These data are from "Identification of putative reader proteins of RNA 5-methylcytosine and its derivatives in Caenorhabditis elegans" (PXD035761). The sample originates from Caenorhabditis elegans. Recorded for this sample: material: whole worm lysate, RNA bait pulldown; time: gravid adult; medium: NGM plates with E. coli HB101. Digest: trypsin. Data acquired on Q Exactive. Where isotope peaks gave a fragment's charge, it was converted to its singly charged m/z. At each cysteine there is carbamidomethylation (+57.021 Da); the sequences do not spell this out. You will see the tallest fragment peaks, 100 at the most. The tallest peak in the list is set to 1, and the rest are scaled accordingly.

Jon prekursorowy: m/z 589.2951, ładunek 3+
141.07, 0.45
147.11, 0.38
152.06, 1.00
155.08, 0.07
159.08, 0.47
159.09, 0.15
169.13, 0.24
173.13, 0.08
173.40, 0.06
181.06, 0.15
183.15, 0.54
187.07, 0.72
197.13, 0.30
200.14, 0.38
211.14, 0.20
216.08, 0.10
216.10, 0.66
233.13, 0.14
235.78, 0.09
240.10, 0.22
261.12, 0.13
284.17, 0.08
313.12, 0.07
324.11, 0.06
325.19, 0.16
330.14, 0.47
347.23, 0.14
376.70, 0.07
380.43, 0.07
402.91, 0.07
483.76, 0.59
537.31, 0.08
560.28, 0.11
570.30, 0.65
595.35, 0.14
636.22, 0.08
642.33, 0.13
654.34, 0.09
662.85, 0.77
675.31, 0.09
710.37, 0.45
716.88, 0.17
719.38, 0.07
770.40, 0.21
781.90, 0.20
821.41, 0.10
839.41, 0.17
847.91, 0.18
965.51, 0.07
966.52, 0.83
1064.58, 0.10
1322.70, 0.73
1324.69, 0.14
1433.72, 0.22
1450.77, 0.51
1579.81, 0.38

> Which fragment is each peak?
147.11 → y1
159.08 → a2
187.07 → b2
347.23 → y3
595.35 → y5
710.37 → y6
716.88 → y12-18(2+)
781.90 → y13-17(2+)
821.41 → y7-17
839.41 → y14-17(2+)
847.91 → y14(2+)
1322.70 → y11
1433.72 → y12-17
1450.77 → y12
1579.81 → y13

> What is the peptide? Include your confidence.
1. ADEQSRQLQDFTSLK - 0.99

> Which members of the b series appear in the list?
b2.

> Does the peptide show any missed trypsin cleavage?
1 left uncut: after R6.